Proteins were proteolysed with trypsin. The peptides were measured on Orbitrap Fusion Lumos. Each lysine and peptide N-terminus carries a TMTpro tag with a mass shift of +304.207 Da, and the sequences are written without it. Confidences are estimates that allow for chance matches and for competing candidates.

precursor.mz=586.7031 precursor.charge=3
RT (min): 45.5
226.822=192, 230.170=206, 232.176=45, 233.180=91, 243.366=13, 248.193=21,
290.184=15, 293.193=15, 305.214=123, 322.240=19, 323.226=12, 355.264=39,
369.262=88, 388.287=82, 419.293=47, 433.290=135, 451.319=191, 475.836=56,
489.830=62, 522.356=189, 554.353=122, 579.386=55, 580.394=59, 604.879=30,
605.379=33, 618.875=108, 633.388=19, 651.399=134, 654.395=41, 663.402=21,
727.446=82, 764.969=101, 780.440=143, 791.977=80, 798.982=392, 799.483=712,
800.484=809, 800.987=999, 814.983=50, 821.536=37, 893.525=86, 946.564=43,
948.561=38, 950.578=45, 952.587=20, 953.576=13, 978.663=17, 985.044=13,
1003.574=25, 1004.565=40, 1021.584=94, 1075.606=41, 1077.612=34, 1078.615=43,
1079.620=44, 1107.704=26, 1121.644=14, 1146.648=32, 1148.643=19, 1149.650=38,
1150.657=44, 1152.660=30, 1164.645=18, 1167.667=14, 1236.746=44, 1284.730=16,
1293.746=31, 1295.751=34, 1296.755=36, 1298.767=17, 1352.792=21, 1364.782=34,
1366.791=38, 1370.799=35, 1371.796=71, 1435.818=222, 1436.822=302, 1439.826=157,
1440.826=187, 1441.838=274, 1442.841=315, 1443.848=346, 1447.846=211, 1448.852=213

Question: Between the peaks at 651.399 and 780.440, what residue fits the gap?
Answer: The distance between the peaks is 129.041, which fits the residue mass of glutamate (E), 129.043.

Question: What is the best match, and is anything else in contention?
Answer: KQLEEAK
Match probability: 99%

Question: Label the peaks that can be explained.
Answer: 305.214 = whole tag, 369.262 = b1^2+, 433.290 = b2^2+, 451.319 = y1, 489.830 = b3^2+, 522.356 = y2, 554.353 = b4^2+, 618.875 = b5^2+, 633.388 = y3-18, 651.399 = y3, 654.395 = b6^2+, 780.440 = y4, 893.525 = y5, 978.663 = b3, 1003.574 = y6-18, 1004.565 = y6-17, 1021.584 = y6, 1107.704 = b4, 1236.746 = b5